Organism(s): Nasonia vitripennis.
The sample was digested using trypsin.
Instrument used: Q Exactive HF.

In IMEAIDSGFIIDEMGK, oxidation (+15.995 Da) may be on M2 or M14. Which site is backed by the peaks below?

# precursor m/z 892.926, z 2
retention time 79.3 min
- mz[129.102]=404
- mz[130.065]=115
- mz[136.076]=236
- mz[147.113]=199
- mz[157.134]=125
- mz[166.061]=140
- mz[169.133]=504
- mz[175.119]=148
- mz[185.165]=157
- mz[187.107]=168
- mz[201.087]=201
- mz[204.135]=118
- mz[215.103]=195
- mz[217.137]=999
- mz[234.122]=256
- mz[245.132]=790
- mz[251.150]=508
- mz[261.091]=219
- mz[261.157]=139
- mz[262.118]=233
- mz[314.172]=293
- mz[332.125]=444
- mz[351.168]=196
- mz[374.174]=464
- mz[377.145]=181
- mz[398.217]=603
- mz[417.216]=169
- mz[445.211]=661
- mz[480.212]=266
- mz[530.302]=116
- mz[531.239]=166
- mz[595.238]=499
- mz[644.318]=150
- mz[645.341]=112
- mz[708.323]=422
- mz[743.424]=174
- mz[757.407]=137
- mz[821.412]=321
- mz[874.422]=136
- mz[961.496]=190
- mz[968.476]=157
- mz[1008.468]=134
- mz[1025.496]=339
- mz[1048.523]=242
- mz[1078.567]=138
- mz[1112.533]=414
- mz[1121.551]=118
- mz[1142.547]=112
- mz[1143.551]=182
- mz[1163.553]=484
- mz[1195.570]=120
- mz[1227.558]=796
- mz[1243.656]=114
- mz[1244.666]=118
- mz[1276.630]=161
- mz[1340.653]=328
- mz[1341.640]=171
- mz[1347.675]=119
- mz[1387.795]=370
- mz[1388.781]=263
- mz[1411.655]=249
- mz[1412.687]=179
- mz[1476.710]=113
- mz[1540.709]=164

Result: site M14, IMEAIDSGFIIDEM(ox)GK. Ion evidence (b2 at 245.132, b4 at 445.211 and y11 at 1227.558) fits M14, not M2.

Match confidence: almost certain
Assignments: [(129.102, "y1-H2O"), (147.113, "y1"), (187.107, "y2-NH3"), (201.087, "internal EA"), (204.135, "y2"), (217.137, "a2"), (245.132, "b2"), (261.091, "internal ME"), (314.172, "internal EAI"), (332.125, "internal MEA"), (351.168, "y3"), (374.174, "b3"), (417.216, "a4"), (445.211, "b4"), (480.212, "y4"), (531.239, "y5-CH4SO"), (595.238, "y5"), (708.323, "y6"), (757.407, "y7-CH4SO"), (821.412, "y7"), (961.496, "y9-CH4SO"), (968.476, "y8"), (1008.468, "y9-NH3"), (1025.496, "y9"), (1048.523, "y10-CH4SO"), (1112.533, "y10"), (1163.553, "y11-CH4SO"), (1227.558, "y11"), (1340.653, "y12"), (1347.675, "y13-CH4SO"), (1411.655, "y13"), (1540.709, "y14")]